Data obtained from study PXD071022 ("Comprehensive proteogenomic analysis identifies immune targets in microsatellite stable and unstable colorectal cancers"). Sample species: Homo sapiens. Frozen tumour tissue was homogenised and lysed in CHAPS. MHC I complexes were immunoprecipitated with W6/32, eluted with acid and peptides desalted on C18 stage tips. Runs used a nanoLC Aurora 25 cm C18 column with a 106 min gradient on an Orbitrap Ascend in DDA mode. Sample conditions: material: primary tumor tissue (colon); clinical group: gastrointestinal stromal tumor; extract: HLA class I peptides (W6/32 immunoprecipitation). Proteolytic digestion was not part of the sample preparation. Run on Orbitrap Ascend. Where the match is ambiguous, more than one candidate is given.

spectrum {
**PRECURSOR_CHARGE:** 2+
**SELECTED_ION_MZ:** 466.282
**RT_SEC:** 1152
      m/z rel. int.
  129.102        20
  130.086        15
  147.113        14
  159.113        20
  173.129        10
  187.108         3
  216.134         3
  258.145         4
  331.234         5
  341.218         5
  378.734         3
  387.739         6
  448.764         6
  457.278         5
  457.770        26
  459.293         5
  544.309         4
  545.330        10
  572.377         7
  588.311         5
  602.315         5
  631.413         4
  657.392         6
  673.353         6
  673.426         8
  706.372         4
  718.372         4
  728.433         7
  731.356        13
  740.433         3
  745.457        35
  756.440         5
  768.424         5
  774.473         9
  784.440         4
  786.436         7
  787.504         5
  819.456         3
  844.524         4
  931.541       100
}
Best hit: SVASKALQK
How sure: very likely, 85%
Also possible: GSSKIAIQK (long shot, 15%)
Different peptides fit this precursor.
Theoretical neutral mass: 930.5498 Da
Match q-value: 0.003
Protein: Adenomatous polyposis coli protein 2 (APC2, O95996)
Location: 1049-1057
Protein's organism: Homo sapiens
Neutral mass: 930.549 Da
Order not shown by the fragments: S4-K5
Labelled peaks, taking the likeliest candidate: 147.113 is y1, 459.293 is y4, 745.457 is y7, 844.524 is y8, 187.108 is b2, 258.145 is b3, 544.309 is b6, 657.392 is b7, 129.102 is y1-18, 130.086 is y1-17, 728.433 is y7-17, 768.424 is b8-17, 159.113 is a2, 457.278 is p-18^2+, 457.770 is p-17^2+
Probably co-isolated: GTTKVDALK (2+, m/z 466.77): 331.234 is y3, 545.330 is y5, 602.315 is b6, 673.353 is b7, 673.426 is y6, 774.473 is y7, 786.436 is b8